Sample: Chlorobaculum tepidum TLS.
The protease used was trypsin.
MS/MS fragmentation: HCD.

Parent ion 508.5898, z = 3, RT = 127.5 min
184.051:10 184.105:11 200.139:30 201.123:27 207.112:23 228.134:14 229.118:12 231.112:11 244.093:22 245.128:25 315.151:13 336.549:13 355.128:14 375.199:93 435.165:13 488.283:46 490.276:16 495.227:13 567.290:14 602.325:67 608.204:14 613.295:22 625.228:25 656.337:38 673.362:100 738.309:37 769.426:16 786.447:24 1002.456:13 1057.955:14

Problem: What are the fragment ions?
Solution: y3 375.199, y4 488.283, y5 602.325, y6 673.362, y7 786.447, b2 201.123, b4 495.227, b6 738.309, y6-NH3 656.337, y7-NH3 769.426, int. NI-CO 200.139, int. NI 228.134, int. NE 244.093

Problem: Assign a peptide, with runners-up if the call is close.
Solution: ISFM(+15.99)NEIANIAER (99%)

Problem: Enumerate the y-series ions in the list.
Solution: y3, y4, y5, y6 and y7.

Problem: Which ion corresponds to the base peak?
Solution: m/z 673.362 = y6; the last 6 residues (ANIAER), charge 1+.

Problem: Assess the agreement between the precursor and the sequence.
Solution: The calculated m/z equals 508.5889; accordingly, the error equals +1.7 ppm.